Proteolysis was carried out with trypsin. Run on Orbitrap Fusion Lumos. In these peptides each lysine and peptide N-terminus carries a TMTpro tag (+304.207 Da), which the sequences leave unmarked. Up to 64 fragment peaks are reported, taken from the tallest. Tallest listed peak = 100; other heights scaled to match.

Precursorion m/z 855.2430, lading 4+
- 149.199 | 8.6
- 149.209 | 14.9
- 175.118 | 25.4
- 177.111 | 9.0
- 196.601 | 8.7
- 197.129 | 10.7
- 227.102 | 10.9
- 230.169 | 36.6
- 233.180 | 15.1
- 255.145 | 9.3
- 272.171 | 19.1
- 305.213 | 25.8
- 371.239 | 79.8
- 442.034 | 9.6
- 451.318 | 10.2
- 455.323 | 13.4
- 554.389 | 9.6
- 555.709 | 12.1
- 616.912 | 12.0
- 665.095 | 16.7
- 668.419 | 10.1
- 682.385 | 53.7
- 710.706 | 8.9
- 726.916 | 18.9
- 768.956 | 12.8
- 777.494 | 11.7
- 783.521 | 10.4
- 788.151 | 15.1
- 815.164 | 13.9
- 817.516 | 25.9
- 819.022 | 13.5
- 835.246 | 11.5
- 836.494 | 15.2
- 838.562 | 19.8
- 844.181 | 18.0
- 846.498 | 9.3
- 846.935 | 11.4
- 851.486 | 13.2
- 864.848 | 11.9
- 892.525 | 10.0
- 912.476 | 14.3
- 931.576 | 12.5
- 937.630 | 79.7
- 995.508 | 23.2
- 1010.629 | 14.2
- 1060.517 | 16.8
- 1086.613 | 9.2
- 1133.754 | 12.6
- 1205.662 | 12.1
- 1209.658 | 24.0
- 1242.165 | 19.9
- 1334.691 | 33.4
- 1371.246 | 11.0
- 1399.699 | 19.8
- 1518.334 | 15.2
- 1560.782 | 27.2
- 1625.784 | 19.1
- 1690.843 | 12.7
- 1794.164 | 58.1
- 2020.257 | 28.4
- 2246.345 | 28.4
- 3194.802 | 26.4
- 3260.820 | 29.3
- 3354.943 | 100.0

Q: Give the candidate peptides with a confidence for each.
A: TKVPVVKEPEPEIM[Oxidation]TEPVDVPR, high

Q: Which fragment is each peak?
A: {"y3": 371.239, "b3": 937.630, "b8": 1794.164, "y6": 682.385, "y12-CH4SO": 1334.691, "b10": 2020.257, "b12": 2246.345, "y14-CH4SO": 1560.782, "intact tag": 305.213, "y1": 175.118, "y9-CH4SO": 995.508, "b2": 838.562, "y2": 272.171, "y8": 912.476, "b10++": 1010.629, "b5": 1133.754, "b7+++": 555.709, "b6++": 616.912, "y2-NH3": 255.145}

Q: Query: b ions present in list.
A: b2, b3, b5, b6, b7, b8, b10 and b12.

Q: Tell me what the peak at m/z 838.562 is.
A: mz=838.562; ion=b2; description=the first 2 residues (TK), charge 1+